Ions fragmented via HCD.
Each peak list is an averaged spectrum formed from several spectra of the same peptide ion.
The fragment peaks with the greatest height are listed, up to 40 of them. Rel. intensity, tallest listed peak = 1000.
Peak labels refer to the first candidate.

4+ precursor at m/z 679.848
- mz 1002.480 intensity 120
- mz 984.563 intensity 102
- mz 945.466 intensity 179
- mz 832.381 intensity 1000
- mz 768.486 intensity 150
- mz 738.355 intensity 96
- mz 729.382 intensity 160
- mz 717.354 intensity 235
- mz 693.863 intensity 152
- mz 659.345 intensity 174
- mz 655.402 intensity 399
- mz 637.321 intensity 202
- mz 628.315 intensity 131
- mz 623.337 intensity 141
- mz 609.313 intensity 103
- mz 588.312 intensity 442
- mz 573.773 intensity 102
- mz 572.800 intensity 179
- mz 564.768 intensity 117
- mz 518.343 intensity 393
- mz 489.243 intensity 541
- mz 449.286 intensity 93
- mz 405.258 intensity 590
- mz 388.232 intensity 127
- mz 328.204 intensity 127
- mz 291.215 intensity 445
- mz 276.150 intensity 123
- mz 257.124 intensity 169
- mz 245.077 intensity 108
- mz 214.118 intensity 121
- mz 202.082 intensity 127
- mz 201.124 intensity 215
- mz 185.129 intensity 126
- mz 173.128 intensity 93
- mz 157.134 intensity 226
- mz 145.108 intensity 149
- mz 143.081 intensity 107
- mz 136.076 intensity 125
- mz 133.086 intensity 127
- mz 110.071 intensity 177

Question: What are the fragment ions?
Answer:
y1 +K(itraq4) 291.215
y2 +N 405.258
y3 +I 518.343
y4 +H 655.402
y4^2+ 328.204
y5 +L 768.486
y7 +SE 984.563
y8^2+ +C(cam) 572.800
y9^2+ +E 637.321
y10^2+ +I 693.863
y11^2+ +A 729.382
b3 +(itraq4)-SEQ 489.243
b4 +V 588.312
b5 +E 717.354
b6 +D 832.381
b7 +I 945.466
y2-NH3 388.232
y9-H2O^2+ 628.315
LA-CO internal 157.134
SL-CO internal 173.128
LA internal 185.129
SL internal 201.124
NS internal 202.082
ED internal 245.077
imm(H) 110.071
whole tag 145.108

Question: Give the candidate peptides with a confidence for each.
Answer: (itraq4)-SEQVEDINSLAIEC(cam)SELHINK(itraq4)
Est. probability: 0.99
Lower-ranked matches: -

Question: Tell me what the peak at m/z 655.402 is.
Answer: m/z 655.402 corresponds to y4, i.e. the last 4 residues (HINK), charge 1+.

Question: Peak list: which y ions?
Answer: y1, y2, y3, y4, y5, y7, y8, y9, y10 and y11.

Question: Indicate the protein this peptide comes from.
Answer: P-type sodium-transporting ATPase4 (ATP4, A0A143ZZK9), residues 796 to 816.